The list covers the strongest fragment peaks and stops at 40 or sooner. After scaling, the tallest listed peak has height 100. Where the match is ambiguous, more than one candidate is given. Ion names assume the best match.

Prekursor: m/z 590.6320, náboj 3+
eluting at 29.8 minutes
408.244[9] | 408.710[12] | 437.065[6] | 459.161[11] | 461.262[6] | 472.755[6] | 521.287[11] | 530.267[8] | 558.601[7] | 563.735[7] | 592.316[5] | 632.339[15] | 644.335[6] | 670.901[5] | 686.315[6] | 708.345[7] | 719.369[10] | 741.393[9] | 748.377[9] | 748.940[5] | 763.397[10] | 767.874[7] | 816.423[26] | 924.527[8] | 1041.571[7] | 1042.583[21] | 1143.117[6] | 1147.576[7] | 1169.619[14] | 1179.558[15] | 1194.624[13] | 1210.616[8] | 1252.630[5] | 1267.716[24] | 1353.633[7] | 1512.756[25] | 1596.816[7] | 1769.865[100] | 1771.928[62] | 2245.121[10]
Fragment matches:
632.339 y5
719.369 y6
816.423 y7
408.710 y7++
472.755 y8++
1041.571 y9
521.287 y9++
763.397 y13-H2O++
Top hit: [Gln->pyro-Glu]-QDYNPKPKPSNEITR
Est. probability: 0.90
Modified residues: cyclisation to pyroglutamate on the N-terminus
Theoretical neutral mass: 1768.8744 Da
Intensity explained: 18%
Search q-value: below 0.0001
Precursor neutral mass: 1768.874 Da
Residues whose order the peaks leave open: Q1-K6, N11-R15

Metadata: The sample derives from Homo sapiens. Protein digestion was performed with trypsin. The peptides were measured on timsTOF Pro 2.